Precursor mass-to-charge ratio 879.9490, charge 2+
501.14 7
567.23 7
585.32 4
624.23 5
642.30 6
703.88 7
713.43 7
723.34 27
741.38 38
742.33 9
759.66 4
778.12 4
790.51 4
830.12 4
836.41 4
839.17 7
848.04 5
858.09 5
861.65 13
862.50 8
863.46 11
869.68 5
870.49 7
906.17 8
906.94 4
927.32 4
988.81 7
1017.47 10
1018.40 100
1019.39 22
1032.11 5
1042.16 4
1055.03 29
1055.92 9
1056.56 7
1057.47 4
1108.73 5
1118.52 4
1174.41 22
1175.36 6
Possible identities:
- AAVETLGVPC[Carbamidomethyl]FLGGMAR[Label:13C(6)15N(4)]: high, 85%
Modifications: carbamidomethylation on C10 and a heavy SILAC label on R17
Molecular formula: C70[13C]6H125N17[15N]4O22S2
Monoisotopic mass: 1757.8832 Da
Intensity explained: 58%
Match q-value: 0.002
Protein's organism: Homo sapiens
Observed mass: 1757.883 Da
Order not fixed by the main ion series: A1-L6, P9-L12, G13-R17
Peak labels:
- y9+, 1018.40
- b8+, 741.38
- b8-H2O+, 723.34
- y9+ isotope, 1019.39
- y11+, 1174.41
- b8+ isotope, 742.33
- b6-H2O+, 567.23
- a8+, 713.43
- y5+, 501.14
- b7+, 642.30
- y11+ isotope, 1175.36
- b7-H2O+, 624.23
- b6+, 585.32

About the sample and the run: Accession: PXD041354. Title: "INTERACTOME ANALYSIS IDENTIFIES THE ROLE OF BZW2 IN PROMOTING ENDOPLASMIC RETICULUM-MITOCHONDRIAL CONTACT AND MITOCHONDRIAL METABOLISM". The analysed material came from Homo sapiens. Sample details: strain: HEK293; material: cells; genotype: stable BZW2 expression; extract: anti-FLAG immunoprecipitation. Proteolysis was carried out with trypsin. Recorded with CID fragmentation (instrument: Orbitrap Fusion). Fragment tolerance: 0.5 m/z.